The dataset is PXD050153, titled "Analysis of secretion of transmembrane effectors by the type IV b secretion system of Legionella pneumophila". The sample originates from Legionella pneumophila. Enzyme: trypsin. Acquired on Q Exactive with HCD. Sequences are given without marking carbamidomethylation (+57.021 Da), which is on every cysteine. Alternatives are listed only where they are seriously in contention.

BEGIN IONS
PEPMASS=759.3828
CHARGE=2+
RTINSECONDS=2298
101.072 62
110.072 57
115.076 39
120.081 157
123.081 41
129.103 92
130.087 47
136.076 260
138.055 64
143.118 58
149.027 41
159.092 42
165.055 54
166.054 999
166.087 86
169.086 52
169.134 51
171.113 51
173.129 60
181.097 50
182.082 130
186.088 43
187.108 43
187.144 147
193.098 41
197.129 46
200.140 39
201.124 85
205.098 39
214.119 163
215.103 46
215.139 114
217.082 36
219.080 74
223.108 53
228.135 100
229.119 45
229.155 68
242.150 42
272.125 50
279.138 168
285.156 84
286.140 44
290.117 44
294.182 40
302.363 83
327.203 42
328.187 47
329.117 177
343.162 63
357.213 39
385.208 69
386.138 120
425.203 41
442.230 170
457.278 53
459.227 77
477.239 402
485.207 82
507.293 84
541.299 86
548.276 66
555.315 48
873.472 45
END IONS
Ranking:
- VNLDVINSDAPTLM[Oxidation] | 99%
Modified residues: oxidation on M14
Monoisotopic mass: 1516.7443 Da
Error: +4.4 ppm
Intensity explained: 41%
Backbone bonds with an ion: 8 of 13
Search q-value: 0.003
Order not fixed by the main ion series: V1-N2, I6-D9, P11-T12
Annotation:
y1: 166.054
b2: 214.119
y2-CH4SO: 215.139
y2: 279.138
b3: 327.203
LDV internal: 328.187
NLD internal: 343.162
b4-NH3: 425.203
b4: 442.230
y4-H2O: 459.227
y4: 477.239
b5: 541.299
y5: 548.276